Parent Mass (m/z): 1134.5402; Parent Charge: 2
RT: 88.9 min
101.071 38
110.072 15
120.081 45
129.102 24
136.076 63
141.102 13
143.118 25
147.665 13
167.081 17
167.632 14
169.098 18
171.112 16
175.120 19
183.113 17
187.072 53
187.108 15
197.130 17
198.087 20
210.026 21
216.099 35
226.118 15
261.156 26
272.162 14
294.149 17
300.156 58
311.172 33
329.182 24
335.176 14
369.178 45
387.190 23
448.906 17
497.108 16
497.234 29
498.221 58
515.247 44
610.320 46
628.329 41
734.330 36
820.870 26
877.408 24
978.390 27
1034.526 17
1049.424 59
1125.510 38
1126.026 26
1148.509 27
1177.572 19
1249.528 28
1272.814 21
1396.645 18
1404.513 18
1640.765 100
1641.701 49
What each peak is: 261.156 = y3 +GGK | 734.330 = y8 | 978.390 = y10 +DE | 1049.424 = y11 +A | 1148.509 = y12 +V | 1396.645 = y14 +FT | 1640.765 = y16 +PF | 820.870 = y16++ | 877.408 = y17++ +L | 216.099 = b2 +QS | 329.182 = b3 +L | 515.247 = b5 +GE | 628.329 = b6 +L | 129.102 = y1-H2O | 187.108 = y2-NH3 | 198.087 = b2-H2O | 311.172 = b3-H2O | 369.178 = b4-NH3 | 497.234 = b5-H2O | 498.221 = b5-NH3 | 610.320 = b6-H2O | 101.071 = a1 | 1125.510 = parent-H2O++ | 1126.026 = parent-NH3++ | 143.118 = int LG-CO | 171.112 = int LG | 187.072 = int GE | 272.162 = int TVA | 300.156 = int LGE | 387.190 = int SLGE | 120.081 = F immonium
Assignment: QSLGELPFFTVADEGTEGEGGK, probability 90%
Formula: C99H150N24O37
Precursor error: +2.9 ppm
Cleavages seen: 10 of 21
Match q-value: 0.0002
Measured neutral mass: 2267.066 Da

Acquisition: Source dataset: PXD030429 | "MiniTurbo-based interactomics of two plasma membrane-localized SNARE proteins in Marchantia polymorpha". The biological source of the sample is Marchantia polymorpha. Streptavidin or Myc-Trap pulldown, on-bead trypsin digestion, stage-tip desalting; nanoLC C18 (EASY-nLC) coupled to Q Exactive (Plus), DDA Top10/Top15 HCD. The peptides result from digestion with trypsin. How were the spectra acquired? On Q Exactive, using HCD.